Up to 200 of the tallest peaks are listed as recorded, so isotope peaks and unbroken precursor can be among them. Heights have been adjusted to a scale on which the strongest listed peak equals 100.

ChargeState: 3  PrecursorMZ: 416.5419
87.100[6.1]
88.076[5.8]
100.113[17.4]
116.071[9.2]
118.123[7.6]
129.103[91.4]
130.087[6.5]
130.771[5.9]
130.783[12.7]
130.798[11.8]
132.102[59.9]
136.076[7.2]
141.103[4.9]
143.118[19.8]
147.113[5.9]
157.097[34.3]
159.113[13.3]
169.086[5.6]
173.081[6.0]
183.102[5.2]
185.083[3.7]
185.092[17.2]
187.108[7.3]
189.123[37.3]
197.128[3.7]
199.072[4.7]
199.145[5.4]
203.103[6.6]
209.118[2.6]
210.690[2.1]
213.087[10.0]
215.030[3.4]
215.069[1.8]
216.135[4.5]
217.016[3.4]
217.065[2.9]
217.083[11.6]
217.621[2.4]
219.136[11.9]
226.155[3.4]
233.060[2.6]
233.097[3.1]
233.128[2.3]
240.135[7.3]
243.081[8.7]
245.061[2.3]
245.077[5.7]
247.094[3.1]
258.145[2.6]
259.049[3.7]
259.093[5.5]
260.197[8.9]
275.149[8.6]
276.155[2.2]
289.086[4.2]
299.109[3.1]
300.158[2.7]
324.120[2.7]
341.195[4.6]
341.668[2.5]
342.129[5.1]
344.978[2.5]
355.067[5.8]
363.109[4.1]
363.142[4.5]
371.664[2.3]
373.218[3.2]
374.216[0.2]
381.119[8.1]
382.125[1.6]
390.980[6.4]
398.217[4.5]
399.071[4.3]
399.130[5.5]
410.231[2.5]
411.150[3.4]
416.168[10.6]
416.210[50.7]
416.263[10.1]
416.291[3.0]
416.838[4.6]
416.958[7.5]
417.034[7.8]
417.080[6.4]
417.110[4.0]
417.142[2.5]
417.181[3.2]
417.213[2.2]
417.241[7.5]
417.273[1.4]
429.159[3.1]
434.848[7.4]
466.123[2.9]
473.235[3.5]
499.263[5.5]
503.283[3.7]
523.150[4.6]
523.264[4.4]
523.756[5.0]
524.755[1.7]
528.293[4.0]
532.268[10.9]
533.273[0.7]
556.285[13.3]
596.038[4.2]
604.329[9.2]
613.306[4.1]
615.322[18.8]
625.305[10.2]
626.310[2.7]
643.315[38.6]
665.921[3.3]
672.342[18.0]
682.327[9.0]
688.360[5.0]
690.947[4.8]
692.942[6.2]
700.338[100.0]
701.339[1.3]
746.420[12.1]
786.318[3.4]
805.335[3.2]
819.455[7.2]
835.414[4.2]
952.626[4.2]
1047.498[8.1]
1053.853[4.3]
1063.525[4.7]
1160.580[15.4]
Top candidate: SPDESKTNEKL - confident
Modified residues: none
Error: -0.2 ppm
Matched intensity: 17%
Bonds covered: 7 of 10
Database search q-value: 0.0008
Taxon: Homo sapiens
Order not shown by the fragments: D3-E4, S5-K6, N8-E9
Interpreted peaks:
ion	m/z
y1	132.102
a2	157.097
b2	185.092
y2	260.197
y7++	410.231
b4-H2O	411.150
b4	429.159
y4	503.283
y9-H2O++	523.264
y9-NH3++	523.756
y9++	532.268
y5	604.329
y7	819.455
y9	1063.525
y10	1160.580

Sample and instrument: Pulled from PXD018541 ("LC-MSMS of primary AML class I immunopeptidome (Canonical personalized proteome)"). Species: Homo sapiens. Recorded for this sample: material: leukemic blasts; clinical group: acute myeloid leukemia; extract: MHC class I peptides. The peptides went into the measurement without being digested by a protease. Acquisition was done on Q Exactive HF.